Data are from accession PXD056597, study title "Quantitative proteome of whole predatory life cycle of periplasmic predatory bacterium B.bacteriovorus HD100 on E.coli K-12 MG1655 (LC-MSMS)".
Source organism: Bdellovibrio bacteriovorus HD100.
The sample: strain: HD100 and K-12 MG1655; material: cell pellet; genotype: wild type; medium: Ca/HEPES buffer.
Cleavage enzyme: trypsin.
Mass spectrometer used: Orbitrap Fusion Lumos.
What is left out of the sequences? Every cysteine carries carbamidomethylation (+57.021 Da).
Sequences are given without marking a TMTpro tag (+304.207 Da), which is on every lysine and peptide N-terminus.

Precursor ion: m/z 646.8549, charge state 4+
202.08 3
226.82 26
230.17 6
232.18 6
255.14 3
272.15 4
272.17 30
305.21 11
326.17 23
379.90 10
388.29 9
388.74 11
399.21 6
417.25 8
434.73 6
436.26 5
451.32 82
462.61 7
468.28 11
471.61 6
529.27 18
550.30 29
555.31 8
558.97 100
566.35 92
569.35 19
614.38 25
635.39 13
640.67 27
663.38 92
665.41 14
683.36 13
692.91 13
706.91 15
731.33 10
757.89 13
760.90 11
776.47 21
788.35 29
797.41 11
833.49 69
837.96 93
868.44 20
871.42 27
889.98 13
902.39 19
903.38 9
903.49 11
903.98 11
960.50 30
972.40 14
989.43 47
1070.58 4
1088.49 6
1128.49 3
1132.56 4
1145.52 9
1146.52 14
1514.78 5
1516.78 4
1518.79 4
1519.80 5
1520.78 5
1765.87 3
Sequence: KREDGAFFDMNVDK
Probability correct: 0.99
Chemical formula: C96[13C]21H185N23[15N]6O33S | Explained intensity: 39% | Cleavages seen: 6 of 13 | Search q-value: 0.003 | Observed mass: 2583.390 Da | Order not fixed by the main ion series: K1-D4, G5-F7, F8-D9, M10-N11
Fragment annotation: 305.21 tag ion, 379.90 b4³⁺, 451.32 y1, 471.61 b7³⁺, 558.97 b9³⁺, 566.35 y2, 569.35 b4²⁺, 640.67 b11³⁺, 665.41 y3, 706.91 b7²⁺, 837.96 b9²⁺, 960.50 b11²⁺